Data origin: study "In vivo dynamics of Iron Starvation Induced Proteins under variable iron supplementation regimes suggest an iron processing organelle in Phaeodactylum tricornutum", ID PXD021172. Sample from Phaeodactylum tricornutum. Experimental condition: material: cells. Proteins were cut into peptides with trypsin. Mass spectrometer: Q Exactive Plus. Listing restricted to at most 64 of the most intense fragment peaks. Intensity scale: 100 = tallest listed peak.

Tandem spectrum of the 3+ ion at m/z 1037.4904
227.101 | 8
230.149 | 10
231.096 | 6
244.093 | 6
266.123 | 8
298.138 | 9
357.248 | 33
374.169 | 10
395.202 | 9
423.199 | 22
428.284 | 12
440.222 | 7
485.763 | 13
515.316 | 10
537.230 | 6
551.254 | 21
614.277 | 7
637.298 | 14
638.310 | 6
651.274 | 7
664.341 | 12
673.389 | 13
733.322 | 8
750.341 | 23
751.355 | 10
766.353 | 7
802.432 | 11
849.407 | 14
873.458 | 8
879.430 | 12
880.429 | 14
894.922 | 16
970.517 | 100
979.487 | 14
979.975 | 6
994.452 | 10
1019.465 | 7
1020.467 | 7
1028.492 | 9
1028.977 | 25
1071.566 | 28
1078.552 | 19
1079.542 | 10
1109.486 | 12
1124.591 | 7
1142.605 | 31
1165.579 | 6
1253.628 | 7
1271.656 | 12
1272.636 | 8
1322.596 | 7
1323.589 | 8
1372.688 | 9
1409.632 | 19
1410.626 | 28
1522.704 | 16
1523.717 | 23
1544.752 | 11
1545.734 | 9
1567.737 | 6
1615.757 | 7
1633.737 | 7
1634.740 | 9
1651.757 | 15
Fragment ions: y3 +PLK 357.248, y4 +A 428.284, y5 +S 515.316, y7 +SA 673.389, y8 +E 802.432, y9 +A 873.458, y10 +P 970.517, y10++ 485.763, y11 +T 1071.566, y12 +A 1142.605, y13 +E 1271.656, y14 +T 1372.688, y16 +GD 1544.752, y17 +A 1615.757, b2 +TK 230.149, b7 880.429, b8 +V 979.487, b9 +V 1078.552, b10 +S 1165.579, b19++ 1020.467, y12-H2O 1124.591, y13-H2O 1253.628, PE internal 227.101, TE internal 231.096, NE internal 244.093, PAE internal 298.138, PEF internal 374.169, PEFY internal 537.230, PEFYN internal 651.274, PEFYNV internal 750.341
First choice: TKPEFYNVVSSNEAGDTEATPAESASAPLK
Reliability: 90%
Calculated mass: 3109.4728 Da; Matched intensity: 53%; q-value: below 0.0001; Residues whose order the peaks leave open: T1-K2, P3-N7, S11-E13, G15-D16, S24-A25, P28-K30